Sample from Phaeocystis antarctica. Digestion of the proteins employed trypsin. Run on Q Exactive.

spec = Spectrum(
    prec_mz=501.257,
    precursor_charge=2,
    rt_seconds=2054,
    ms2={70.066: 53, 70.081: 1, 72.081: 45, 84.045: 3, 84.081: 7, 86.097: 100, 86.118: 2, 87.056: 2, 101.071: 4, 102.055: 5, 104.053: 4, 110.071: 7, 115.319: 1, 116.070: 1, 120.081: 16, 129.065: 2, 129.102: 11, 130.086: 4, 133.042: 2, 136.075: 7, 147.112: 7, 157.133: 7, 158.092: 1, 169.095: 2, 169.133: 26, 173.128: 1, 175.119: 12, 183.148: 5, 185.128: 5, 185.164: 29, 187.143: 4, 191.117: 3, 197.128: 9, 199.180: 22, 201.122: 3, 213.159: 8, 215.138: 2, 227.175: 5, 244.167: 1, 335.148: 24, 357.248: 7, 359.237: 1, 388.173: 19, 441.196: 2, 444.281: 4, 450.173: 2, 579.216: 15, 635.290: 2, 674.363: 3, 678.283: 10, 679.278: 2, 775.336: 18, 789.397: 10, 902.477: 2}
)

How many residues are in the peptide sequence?
It contains 8 residues.

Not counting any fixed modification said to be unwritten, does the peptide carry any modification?
Reportable modification: yes; carbamidomethylation on C7.

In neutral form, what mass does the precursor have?
Mass (neutral) 1000.499 Da, computed as (m/z − 1.00728) × 2.

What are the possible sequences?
{"LLPVEDC(cam)R": 0.99}

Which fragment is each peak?
86.10 imm(L/I), 70.07 imm(P), 72.08 imm(V), 169.13 int PV-CO, 335.15 y2, 199.18 a2, 388.17 y6²⁺, 775.34 y6, 579.22 y4, 175.12 y1, 678.28 y5, 197.13 int PV, 102.06 imm(E), 227.18 b2, 84.05 imm(E-H2O), 441.20 int PVED, 133.04 imm(C(cam)), 450.17 y3, 158.09 y1-NH3
Probable co-eluting peptide: VLDTESPIK, charge 2, m/z 501.28; its peaks: 147.11 y1, 213.16 b2, 357.25 y3, 444.28 y4, 789.40 y7, 902.48 y8